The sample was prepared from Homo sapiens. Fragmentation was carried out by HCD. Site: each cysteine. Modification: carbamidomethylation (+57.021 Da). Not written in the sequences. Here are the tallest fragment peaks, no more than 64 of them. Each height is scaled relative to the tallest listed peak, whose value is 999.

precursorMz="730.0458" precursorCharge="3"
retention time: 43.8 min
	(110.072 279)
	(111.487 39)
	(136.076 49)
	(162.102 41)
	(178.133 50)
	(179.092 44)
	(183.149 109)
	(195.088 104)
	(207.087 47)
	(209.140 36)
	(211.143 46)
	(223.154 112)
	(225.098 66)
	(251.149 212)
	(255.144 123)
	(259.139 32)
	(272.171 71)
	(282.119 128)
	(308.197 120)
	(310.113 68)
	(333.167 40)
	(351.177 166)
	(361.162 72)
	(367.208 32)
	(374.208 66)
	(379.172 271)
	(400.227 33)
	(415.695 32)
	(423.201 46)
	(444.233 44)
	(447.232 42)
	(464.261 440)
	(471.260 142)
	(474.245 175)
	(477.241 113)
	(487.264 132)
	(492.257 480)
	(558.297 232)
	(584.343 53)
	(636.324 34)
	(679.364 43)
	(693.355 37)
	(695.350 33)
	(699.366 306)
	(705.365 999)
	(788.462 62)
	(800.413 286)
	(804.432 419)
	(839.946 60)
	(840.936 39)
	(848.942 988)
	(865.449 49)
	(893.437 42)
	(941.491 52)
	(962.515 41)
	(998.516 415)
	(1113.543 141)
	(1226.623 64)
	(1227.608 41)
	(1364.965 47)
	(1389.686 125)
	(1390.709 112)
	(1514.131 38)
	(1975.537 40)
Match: PGSHLPPLYLDGHVFASQPR (very strong, 99%)
Elemental formula: C101H150N28O27; Cleavages seen: 14 of 19; Protein: Protein PRRC2B (PRRC2B, Q5JSZ5); Taxon: Homo sapiens
Fragment annotation: 110.072 imm H | 136.076 imm Y | 183.149 int(LP-CO) | 195.088 int(GH) | 207.087 int(SH-H2O) | 211.143 int(LP) | 223.154 int(HL-CO) | 225.098 int(SH) | 251.149 int(HL) | 255.144 y(2)-NH3 | 272.171 y(2) | 282.119 int(GSH) | 308.197 int(LPP) | 310.113 int(DGH) | 351.177 a(4) | 361.162 b(4)-H2O | 374.208 int(PLY) | 379.172 b(4) | 400.227 y(3) | 423.201 int(LDGH) | 464.261 a(5) | 471.260 int(PPLY) | 474.245 b(5)-H2O | 487.264 y(4) | 492.257 b(5) | 558.297 y(5) | 584.343 int(PPLYL) | 695.350 y(12)++ | 699.366 int(PPLYLD) | 705.365 y(6) | 800.413 y(14)++ | 804.432 y(7) | 839.946 y(15)-H2O++ | 848.942 y(15)++ | 941.491 y(8) | 962.515 b(9) | 998.516 y(9) | 1113.543 y(10) | 1226.623 y(11) | 1389.686 y(12)